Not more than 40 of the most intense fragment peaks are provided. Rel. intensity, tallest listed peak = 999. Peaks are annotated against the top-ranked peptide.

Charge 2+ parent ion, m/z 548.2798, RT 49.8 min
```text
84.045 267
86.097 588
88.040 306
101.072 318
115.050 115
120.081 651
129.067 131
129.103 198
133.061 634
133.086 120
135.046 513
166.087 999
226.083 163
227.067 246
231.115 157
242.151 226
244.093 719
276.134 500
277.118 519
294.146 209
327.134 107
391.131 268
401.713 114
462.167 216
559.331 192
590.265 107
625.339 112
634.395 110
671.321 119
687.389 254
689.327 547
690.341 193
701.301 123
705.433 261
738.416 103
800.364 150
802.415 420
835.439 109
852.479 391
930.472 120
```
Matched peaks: y(1) +F = 166.09, y(2) +Q = 294.15, y(5) +KVL = 634.40, y(6) +A = 705.43, y(7) +M(ox) = 852.48, b(2) +DQ = 244.09, b(3) +M(ox) = 391.13, b(4) +A = 462.17, b(5) +K = 590.27, b(6) +V = 689.33, b(7) +L = 802.42, b(7)^2+ = 401.71, b(8) +Q = 930.47, y(2)-18 = 276.13, y(2)-17 = 277.12, y(7)-17 = 835.44, b(2)-18 = 226.08, b(2)-17 = 227.07, b(3)-64 = 327.13, b(6)-18 = 671.32, b(7)-64 = 738.42, a(1) = 88.04, int LQ = 242.15, Imm-Q-17 = 84.05, Imm-L/I = 86.10, Imm-Q = 101.07, Imm-F = 120.08
Possible sequences:
  DQM(ox)AKVLQF (prob. 99%)
Error: +1.8 ppm
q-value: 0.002
Organism: Homo sapiens

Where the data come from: The material is from Homo sapiens. Sample details: strain: 721.221 B-lymphoblastoid cell line (monoallelic HLA); material: cells; genotype: HLA-B*15:02; treatment: no drug; extract: HLA class I-bound peptides (W6/32 immunoprecipitation, acid elution). Undigested sample; no protease applied. These are HCD spectra acquired on Orbitrap Fusion.